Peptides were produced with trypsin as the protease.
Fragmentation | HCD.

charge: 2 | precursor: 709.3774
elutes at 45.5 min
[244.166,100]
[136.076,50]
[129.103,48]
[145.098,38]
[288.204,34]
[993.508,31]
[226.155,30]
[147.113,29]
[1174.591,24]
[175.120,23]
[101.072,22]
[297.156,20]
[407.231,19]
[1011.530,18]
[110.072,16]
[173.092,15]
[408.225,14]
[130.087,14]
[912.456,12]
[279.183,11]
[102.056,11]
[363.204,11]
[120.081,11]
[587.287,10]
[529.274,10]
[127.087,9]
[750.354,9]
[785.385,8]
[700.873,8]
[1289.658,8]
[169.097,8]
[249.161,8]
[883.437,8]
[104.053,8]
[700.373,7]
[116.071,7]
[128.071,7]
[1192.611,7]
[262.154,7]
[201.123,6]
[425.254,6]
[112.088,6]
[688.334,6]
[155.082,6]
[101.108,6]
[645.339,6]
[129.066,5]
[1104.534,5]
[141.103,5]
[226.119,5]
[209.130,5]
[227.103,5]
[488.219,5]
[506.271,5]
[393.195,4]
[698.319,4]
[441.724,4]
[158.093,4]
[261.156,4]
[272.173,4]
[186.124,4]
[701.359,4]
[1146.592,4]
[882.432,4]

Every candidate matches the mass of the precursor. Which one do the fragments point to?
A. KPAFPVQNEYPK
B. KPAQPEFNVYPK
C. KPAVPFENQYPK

Candidate B: KPAQPEFNVYPK. How many b and y ions does each candidate match? 10 for A, 13 for B and 10 for C.

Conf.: confident
Annotated peaks:
ion	m/z
imm Q	101.072
a1	101.108
imm E	102.056
imm F	120.081
y1-H2O	129.103
y1-NH3	130.087
imm Y	136.076
internal PA-CO	141.103
y1	147.113
internal PA	169.097
b2-NH3	209.130
internal QP	226.119
b2	226.155
internal PE	227.103
y2	244.166
b3-H2O	279.183
internal PAQ	297.156
y3	407.231
b4-NH3	408.225
b4	425.254
internal PEFN	488.219
b9++	506.271
internal PEFNV	587.287
y11++	645.339
precursor-H2O++	700.373
precursor-NH3++	700.873
internal PEFNVY	750.354
b8	912.456
y8	993.508
b9	1011.530
y9-NH3	1104.534
a10	1146.592
b10	1174.591
y10	1192.611
y11	1289.658